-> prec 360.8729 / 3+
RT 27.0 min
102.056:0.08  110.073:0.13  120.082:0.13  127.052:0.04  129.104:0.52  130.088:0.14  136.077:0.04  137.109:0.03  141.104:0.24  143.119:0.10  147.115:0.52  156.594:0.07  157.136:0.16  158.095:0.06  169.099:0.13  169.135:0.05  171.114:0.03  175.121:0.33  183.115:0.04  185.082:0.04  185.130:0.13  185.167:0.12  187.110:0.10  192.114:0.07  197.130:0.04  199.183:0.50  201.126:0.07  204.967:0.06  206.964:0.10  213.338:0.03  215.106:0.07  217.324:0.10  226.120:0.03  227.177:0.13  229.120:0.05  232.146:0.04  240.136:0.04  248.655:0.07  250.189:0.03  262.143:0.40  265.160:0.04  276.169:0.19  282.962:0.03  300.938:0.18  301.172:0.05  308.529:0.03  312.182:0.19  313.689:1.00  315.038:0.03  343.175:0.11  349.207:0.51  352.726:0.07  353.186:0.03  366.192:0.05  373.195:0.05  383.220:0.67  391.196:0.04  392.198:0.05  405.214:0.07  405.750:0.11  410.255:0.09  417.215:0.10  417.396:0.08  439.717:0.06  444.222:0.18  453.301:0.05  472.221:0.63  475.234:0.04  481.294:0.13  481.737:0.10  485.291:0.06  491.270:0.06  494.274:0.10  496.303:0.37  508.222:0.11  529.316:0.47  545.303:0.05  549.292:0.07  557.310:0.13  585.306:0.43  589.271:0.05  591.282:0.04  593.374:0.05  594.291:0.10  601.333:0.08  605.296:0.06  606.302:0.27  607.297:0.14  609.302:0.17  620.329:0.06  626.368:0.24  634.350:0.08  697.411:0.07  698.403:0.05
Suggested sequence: RGEELLAHR (prob. 0.99)
Bond coverage: 6 of 8
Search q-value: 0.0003
Protein: IrrE N-terminal-like domain-containing protein (C122C_0788, A0ABP2B7H7)
Protein positions: 85-93
Protein's organism: Leuconostoc gasicomitatum
Order not fixed by the main ion series: R1-E3
Ion assignments: [(102.056, "Imm-E"), (110.073, "Imm-H"), (156.594, "y2++"), (158.095, "y1-NH3+"), (175.121, "y1+"), (192.114, "y3++"), (248.655, "y4++"), (312.182, "y2+"), (343.175, "b3+"), (366.192, "y3-NH3+"), (383.220, "y3+"), (444.222, "a4+"), (472.221, "b4+"), (496.303, "y4+"), (557.310, "a5+"), (585.306, "b5+")]
Likely also present: RGPVAPVTER [z=3] - y3+ 405.214, b4+ 410.255, b5+ 481.294, y5+ 601.333

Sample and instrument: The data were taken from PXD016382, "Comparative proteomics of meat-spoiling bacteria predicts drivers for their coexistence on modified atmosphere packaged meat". Experimental condition: material: bacterial cells; medium: meat simulation medium; time: exponential growth phase. For digestion, trypsin was used. Instrument: Q Exactive HF-X (fragmentation by HCD).